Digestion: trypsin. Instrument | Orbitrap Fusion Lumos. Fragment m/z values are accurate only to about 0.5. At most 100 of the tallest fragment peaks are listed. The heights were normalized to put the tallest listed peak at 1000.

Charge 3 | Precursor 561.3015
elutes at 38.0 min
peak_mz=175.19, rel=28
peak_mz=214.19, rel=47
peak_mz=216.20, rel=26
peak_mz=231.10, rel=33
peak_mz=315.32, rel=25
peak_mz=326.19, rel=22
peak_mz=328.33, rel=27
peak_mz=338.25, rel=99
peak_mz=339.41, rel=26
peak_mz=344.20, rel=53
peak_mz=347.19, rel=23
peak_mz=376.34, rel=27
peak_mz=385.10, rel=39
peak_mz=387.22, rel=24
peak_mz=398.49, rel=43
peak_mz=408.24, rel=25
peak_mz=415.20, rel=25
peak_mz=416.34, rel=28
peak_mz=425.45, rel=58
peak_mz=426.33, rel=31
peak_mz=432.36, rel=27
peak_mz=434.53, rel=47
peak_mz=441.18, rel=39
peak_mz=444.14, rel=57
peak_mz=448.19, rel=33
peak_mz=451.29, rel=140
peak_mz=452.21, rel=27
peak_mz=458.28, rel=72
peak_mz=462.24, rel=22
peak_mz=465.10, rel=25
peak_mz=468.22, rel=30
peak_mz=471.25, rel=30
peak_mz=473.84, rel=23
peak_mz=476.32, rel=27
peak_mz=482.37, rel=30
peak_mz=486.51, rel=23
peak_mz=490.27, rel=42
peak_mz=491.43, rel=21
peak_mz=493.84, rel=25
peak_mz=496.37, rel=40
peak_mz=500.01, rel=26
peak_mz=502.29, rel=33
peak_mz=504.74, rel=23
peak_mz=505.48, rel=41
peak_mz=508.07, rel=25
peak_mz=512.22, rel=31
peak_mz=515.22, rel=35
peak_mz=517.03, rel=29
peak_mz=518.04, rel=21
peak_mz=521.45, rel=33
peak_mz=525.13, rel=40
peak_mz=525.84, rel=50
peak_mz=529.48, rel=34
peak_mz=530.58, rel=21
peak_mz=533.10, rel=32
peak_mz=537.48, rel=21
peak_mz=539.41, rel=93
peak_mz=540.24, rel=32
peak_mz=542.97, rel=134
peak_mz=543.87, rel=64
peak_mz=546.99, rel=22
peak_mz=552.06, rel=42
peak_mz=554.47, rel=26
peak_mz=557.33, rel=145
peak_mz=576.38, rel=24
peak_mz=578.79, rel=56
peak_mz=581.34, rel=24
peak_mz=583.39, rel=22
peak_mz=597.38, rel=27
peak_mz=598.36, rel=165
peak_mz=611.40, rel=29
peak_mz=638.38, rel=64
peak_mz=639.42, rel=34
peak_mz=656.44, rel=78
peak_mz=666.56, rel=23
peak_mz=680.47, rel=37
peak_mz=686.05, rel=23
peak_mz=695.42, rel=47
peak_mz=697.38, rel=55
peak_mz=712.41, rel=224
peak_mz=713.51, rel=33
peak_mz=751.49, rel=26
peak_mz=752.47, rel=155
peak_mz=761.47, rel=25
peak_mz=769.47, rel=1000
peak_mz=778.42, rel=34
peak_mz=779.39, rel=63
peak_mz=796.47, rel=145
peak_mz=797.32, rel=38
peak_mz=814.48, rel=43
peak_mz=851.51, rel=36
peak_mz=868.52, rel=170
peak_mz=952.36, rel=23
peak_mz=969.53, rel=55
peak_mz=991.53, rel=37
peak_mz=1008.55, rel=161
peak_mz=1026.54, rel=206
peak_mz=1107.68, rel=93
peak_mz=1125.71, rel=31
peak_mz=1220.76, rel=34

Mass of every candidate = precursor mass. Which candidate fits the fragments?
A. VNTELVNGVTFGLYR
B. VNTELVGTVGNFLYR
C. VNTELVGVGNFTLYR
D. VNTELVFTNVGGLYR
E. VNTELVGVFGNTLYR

Option: B; peptide: VNTELVGTVGNFLYR. The counts of b and y ions that match are 12 for A, 18 for B, 13 for C, 12 for D and 14 for E.

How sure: very strong, 99%
Labelled peaks: 175.19 -> y1+, 338.25 -> y2+, 451.29 -> y3+, 598.36 -> y4+, 712.41 -> y5+, 769.47 -> y6+, 868.52 -> y7+, 969.53 -> y8+, 1026.54 -> y9+, 1125.71 -> y10+, 214.19 -> b2+, 444.14 -> b4+, 557.33 -> b5+, 656.44 -> b6+, 814.48 -> b8+, 542.97 -> b11++, 752.47 -> y6-NH3+, 1008.55 -> y9-H2O+, 1107.68 -> y10-H2O+, 539.41 -> b5-H2O+, 638.38 -> b6-H2O+, 796.47 -> b8-H2O+, 452.21 -> y3+ iso1, 540.24 -> b5-H2O+ iso1, 797.32 -> b8-H2O+ iso1